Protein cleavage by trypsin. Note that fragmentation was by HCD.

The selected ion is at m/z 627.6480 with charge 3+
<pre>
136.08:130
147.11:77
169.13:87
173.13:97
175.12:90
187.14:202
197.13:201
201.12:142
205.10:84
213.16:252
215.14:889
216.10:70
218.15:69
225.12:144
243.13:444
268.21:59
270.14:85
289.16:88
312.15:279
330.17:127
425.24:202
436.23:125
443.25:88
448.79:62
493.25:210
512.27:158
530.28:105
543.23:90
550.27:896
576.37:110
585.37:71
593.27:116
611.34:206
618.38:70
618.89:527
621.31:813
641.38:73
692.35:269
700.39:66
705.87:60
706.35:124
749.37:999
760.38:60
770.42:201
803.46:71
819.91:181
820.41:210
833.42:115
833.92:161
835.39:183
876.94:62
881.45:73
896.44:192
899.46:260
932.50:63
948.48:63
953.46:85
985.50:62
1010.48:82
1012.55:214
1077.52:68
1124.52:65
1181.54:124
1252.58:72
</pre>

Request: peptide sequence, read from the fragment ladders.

Since the precursor at m/z 627.6480 has charge 3+, its neutral mass is 1879.922 Da.

y ions: C-terminus first, starting mass water plus a proton (19.018):
y1 175.12: +156.10 = R
y 289.16: +114.04 = perhaps N, or G + G
y 436.23: +147.07 = F
y 493.25: +57.02 = G
y 550.27: +57.02 = G
y 621.31: +71.04 = A
y 692.35: +71.04 = A
y 749.37: +57.02 = G
y 896.44: +147.07 = F
y 953.46: +57.02 = G
y 1010.48: +57.02 = G
y 1124.52: +114.04 = perhaps N, or G + G
y 1181.54: +57.02 = G
y 1252.58: +71.04 = A
Going from the last y ion to the whole peptide (MH+): 628.35 = a gap, left open

b series, read from the N-terminus, beginning at a proton (1.007):
b2 243.13: +242.12 = maybe E + L/I, or K + N; order not shown
b3 330.17: +87.04 = S
b4 443.25: +113.08 = L/I
b5 530.28: +87.03 = S
b7 700.39: +170.11 = maybe A + V, or G + L/I; order not shown
b 985.50: +285.11 = a gap, left open

Joining the ladders at b 530.28 and y 1252.58: 99.08 = V

Combined: {242.12}SLSVAG{114.04}GGFGAAGGF{114.04}R. These steps give only the mass of each gap. Any L could be I.

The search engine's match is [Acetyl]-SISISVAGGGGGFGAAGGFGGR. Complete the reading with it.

The gap of 242.12 is [Acetyl]-SI, calculated 242.127.
The gap of 114.04 is GG, calculated 114.043.
The gap of 114.04 is GG, calculated 114.043.
Whole peptide: calculated 1879.918 Da, measured 1879.922.

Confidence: near certain
Identified fragments:
173.13: int(IS-CO)
175.12: y1
201.12: int(IS)
205.10: int(GF)
215.14: a2
225.12: b2-H2O
243.13: b2
289.16: y3
312.15: b3-H2O
330.17: b3
425.24: b4-H2O
436.23: y4
443.25: b4
493.25: y5
512.27: b5-H2O
530.28: b5
550.27: y6
611.34: b6-H2O
621.31: y7
692.35: y8
700.39: b7
749.37: y9
819.91: y20^2
820.41: y20^2 13C
896.44: y10
953.46: y11
985.50: b12
1010.48: y12
1124.52: y14
1181.54: y15
1252.58: y16